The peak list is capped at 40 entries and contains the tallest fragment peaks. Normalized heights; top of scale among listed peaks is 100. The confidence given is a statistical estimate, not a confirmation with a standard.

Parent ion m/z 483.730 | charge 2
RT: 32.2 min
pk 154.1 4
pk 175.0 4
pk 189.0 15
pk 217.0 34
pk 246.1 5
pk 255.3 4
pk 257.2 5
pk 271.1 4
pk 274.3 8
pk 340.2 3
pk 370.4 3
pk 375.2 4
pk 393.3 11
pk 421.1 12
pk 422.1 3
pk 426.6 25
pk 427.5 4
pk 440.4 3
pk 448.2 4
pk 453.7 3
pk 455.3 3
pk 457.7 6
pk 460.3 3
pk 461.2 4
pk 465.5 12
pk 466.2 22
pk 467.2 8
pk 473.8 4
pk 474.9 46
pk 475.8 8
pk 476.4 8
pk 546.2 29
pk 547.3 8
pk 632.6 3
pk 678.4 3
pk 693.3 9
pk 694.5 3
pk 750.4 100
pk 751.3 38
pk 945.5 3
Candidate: SEGFGNEVK
Chance of being right: 99%
Monoisotopic mass: 965.4454 Da | Bonds covered: 5 of 8 | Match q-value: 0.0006 | Species: Thermaerobacillus caldiproteolyticus
Peaks accounted for:
| m/z | ion |
|---|---|
| 750.4 | y7 |
| 474.9 | precursor-H2O^2 |
| 751.3 | y7 M+1 |
| 217.0 | b2 |
| 546.2 | y5 |
| 189.0 | a2 |
| 421.1 | b4 |
| 693.3 | y6 |
| 547.3 | y5 M+1 |
| 461.2 | b5-NH3 |
| 375.2 | y3 |
| 422.1 | b4 M+1 |
| 440.4 | y8^2 |
| 460.3 | b5-H2O |
| 694.5 | y6 M+1 |

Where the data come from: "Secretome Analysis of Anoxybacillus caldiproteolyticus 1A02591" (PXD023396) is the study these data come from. Sample origin: Thermaerobacillus caldiproteolyticus. Sample conditions: strain: 1A02591; material: culture supernatant (secretome); medium: casein medium (0.3% casein, 0.2% yeast extract, artificial seawater, pH 7.5); time: 12 h growth at 55°C; extract: TCA/acetone precipitated proteins, trypsin digest; genome: JAEILW000000000. The proteins were cleaved with trypsin. Acquisition details: instrument LTQ Orbitrap Elite, fragmentation CID. Fragment m/z values are accurate only to about 0.5.